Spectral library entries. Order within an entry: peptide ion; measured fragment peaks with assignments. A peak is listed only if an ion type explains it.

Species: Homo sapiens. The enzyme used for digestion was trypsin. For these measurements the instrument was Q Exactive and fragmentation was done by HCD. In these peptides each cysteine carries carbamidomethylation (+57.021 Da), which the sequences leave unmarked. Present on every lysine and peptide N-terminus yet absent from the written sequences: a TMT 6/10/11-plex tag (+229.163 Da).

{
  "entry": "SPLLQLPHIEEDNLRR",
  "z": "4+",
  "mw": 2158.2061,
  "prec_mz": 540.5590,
  "x": [158.092,175.119,183.149,207.124,211.144,214.155,223.155,230.170,235.119,242.150,251.150,279.677,289.207,317.202,348.203,394.539,466.234,499.344,522.775,527.339,558.345,582.790,591.304,612.429,630.826,639.830,640.423,696.374,721.318,740.489,768.481,785.393,914.432,931.459,1027.519],
  "i": [4.1,37.9,4.4,13.7,5.6,4.8,16.6,22.6,50.3,6.8,9.4,20.0,5.1,35.5,5.7,12.7,7.5,21.2,23.1,100.0,9.3,5.5,21.1,11.3,4.5,37.2,49.9,3.9,4.6,5.8,38.9,4.2,12.6,6.0,9.7],
  "ion": ["y1-NH3","y1","internal-PL-CO","internal-PH-CO","internal-PL","internal-LQ-CO","internal-HI-CO","intact tag","internal-PH","internal-LQ","internal-HI","y4 2+","a1","b1","internal-LPH","y9 3+","y7 2+","a3","y8 2+","b3","y4","y9-NH3 2+","y9 2+","a4","y10-H2O 2+","y10 2+","b4","y11 2+","internal-PHIEED","a5","b5","y6-NH3","y7-NH3","y7","y8-NH3"]
}
Est. probability: 0.99

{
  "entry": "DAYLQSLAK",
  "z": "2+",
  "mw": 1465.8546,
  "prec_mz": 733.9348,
  "x": [136.076,201.123,230.170,235.108,317.203,345.197,376.276,388.239,416.234,447.313,551.303,560.397,579.298,647.429,664.386,692.382,724.929,757.473,758.459,775.490,792.444,820.440,879.478,888.570,889.465,907.474,1002.543,1020.558,1051.635,1091.590,1122.670],
  "i": [7.4,2.7,100.0,2.8,4.1,56.0,42.9,19.9,49.6,31.7,23.0,16.5,62.8,32.0,4.7,41.7,4.8,4.0,8.5,16.0,8.7,30.0,4.3,21.8,11.7,21.4,11.0,8.9,3.5,10.9,9.1],
  "ion": ["imm Y","internal-SL","intact tag","internal-AY","a1","b1","y1","a2","b2","y2","a3","y3","b3","y4","a4","b4","p-H2O 2+","y5-H2O","y5-NH3","y5","a5","b5","a6","y6","b6-H2O","b6","b7-H2O","b7","y7","b8","y8"]
}
Est. probability: 0.99